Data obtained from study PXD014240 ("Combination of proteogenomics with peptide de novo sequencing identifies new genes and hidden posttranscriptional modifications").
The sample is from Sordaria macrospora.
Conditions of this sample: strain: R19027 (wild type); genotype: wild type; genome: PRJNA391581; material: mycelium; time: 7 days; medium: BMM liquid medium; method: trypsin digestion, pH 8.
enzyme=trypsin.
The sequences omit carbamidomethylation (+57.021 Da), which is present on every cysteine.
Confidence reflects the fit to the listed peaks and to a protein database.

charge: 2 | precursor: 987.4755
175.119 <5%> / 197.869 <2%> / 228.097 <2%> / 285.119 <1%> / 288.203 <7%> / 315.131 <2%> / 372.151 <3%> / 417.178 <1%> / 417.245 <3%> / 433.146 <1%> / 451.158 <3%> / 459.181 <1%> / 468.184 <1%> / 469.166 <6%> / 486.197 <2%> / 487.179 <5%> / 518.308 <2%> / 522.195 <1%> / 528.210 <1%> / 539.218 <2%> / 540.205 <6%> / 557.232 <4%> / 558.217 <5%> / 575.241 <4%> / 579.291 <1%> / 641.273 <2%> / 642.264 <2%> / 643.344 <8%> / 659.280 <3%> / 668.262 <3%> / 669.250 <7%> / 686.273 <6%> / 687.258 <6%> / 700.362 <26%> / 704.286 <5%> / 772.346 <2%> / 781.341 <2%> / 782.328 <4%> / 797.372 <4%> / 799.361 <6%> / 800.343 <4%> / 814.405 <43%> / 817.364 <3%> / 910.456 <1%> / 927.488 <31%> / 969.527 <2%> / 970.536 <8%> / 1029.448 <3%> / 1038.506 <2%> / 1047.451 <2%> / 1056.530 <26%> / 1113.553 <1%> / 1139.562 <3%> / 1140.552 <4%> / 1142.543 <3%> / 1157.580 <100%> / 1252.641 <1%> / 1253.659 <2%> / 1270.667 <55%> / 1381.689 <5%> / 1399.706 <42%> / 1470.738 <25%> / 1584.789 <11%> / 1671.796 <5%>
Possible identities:
- GTSGSNAEITEINGPEEIR [0.99]
PTMs: none
Mass error: +1.4 ppm
Explained intensity: 86%
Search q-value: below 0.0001
Protein: Phospholipid/glycerol acyltransferase domain-containing protein (SMACR_07913, A0A8S8ZN72)
Location: 194-212
Measured neutral mass: 1972.936 Da
Order not fixed by the main ion series: G1-S5, P15-E16
Marked peaks: 175.119 y(1) | 228.097 b(3)-H2O | 285.119 b(4)-H2O | 288.203 y(2) | 315.131 int(NAE) | 372.151 b(5)-H2O | 417.245 y(3) | 486.197 b(6)-H2O | 487.179 b(6)-NH3 | 557.232 b(7)-H2O | 558.217 b(7)-NH3 | 575.241 b(7) | 579.291 y(10)²⁺ | 643.344 y(5) | 686.273 b(8)-H2O | 687.258 b(8)-NH3 | 700.362 y(6) | 704.286 b(8) | 797.372 y(7)-NH3 | 799.361 b(9)-H2O | 800.343 b(9)-NH3 | 814.405 y(7) | 817.364 b(9) | 910.456 y(8)-NH3 | 927.488 y(8) | 1029.448 b(11)-H2O | 1047.451 b(11) | 1056.530 y(9) | 1139.562 y(10)-H2O | 1140.552 y(10)-NH3 | 1157.580 y(10) | 1252.641 y(11)-H2O | 1270.667 y(11) | 1381.689 y(12)-H2O | 1399.706 y(12) | 1470.738 y(13) | 1584.789 y(14)